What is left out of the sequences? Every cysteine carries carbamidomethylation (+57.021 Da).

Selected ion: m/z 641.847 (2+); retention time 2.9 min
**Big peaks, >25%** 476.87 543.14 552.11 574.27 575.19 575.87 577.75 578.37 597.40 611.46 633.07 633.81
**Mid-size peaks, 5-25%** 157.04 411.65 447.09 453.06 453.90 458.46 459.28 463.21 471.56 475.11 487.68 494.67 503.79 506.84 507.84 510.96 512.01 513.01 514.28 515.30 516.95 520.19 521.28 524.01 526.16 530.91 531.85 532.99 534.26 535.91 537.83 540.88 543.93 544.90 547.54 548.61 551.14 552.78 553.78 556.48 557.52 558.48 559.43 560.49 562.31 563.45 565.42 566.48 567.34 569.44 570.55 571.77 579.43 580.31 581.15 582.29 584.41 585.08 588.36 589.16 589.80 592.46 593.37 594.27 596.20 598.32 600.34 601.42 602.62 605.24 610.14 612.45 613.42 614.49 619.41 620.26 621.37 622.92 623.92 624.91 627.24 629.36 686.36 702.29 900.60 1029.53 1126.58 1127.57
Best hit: RPEASSPARPSK
Conf.: very likely, 90%
Mods: none; Elemental formula: C53H91N19O18; Share of listed intensity explained: 11%
Fragment assignments: y5 558.48, parent-H2O 2+ 633.07, parent-NH3 2+ 633.81, y9 900.60, y10 1029.53, y11 1126.58

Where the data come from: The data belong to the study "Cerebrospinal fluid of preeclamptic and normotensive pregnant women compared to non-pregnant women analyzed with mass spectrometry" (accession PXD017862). The biological material was derived from Homo sapiens. The digesting enzyme was trypsin. Measured on Orbitrap Fusion Lumos. Fragment tolerance: 0.5 m/z.